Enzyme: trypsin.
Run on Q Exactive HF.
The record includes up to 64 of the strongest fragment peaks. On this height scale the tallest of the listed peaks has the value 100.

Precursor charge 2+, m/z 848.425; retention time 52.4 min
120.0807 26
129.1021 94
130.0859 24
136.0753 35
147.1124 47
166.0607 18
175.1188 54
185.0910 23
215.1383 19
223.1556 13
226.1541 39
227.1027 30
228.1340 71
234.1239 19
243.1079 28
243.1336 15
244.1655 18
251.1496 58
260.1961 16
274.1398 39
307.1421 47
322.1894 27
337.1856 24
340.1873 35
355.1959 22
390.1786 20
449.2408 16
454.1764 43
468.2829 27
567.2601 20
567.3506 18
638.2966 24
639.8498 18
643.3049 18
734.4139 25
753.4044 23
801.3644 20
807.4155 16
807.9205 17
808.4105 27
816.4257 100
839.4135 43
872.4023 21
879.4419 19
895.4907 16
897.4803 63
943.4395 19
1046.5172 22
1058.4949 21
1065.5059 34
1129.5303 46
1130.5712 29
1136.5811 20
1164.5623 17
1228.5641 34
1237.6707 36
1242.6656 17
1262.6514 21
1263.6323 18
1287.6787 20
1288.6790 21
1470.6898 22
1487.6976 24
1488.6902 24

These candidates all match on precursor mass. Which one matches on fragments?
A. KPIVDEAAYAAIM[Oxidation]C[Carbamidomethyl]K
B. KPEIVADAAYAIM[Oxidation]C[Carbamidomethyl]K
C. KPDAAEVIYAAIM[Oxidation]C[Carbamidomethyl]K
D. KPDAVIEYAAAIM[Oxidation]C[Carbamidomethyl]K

Choice B (KPEIVADAAYAIM[Oxidation]C[Carbamidomethyl]K). The b and y ions that match come to 11 for A, 17 for B, 9 for C and 10 for D.

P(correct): 98%
Fragment matches:
ion	m/z
y1-H2O	129.1021
y1-NH3	130.0859
Y immonium	136.0753
y1	147.1124
b2	226.1541
y2	307.1421
b3-H2O	337.1856
internal-PEI	340.1873
b3	355.1959
y3-CH4SO	390.1786
y3	454.1764
b4	468.2829
y4	567.2601
b5	567.3506
y5	638.2966
b7	753.4044
y6	801.3644
b8-NH3	807.4155
prec-CH4SO(2+)	816.4257
prec-H2O(2+)	839.4135
y7	872.4023
b9	895.4907
y8	943.4395
y10-CH4SO	1065.5059
y11-CH4SO	1164.5623
y11	1228.5641
b12	1242.6656
y13	1470.6898